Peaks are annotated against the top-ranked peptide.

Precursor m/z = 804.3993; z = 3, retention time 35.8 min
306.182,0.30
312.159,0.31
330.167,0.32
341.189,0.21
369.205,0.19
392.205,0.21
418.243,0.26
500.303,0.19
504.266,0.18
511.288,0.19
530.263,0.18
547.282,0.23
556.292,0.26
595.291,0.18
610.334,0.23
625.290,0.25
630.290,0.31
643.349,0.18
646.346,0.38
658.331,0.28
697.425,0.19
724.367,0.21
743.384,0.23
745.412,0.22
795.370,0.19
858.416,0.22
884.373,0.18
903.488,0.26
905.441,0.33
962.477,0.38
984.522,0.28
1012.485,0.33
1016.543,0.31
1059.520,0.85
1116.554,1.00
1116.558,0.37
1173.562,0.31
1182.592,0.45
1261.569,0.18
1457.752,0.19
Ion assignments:
* 1116.554 = y11
* 1059.520 = y10
* 1182.592 = b12
* 646.346 = y6
* 962.477 = y9
* 1012.485 = b10
* 905.441 = y8
* 630.290 = b6
* 418.243 = y4
* 547.282 = y5
* 743.384 = b7
* 745.412 = y7
* 530.263 = y10++
Possible peptides:
* IGEGC[Carbamidomethyl]LIGPDVAIGPGC[Carbamidomethyl]VVESGVR	very strong, 99%
PTMs: carbamidomethylation on C5 and carbamidomethylation on C17
Molecular formula: C102H171N29O34S2
Theoretical neutral mass: 2410.1985 Da
Backbone bonds with an ion: 12 of 23
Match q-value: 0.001
Order taken from the database: I1-L6, G8-D10, V11-A12, S21-R24

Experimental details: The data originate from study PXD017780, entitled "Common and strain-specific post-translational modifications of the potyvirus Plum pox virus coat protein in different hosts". Experimental condition: material: purified virions; extract: phosphopeptide enrichment (IMAC). Enzyme: trypsin. Note that the instrument was TripleTOF 5600.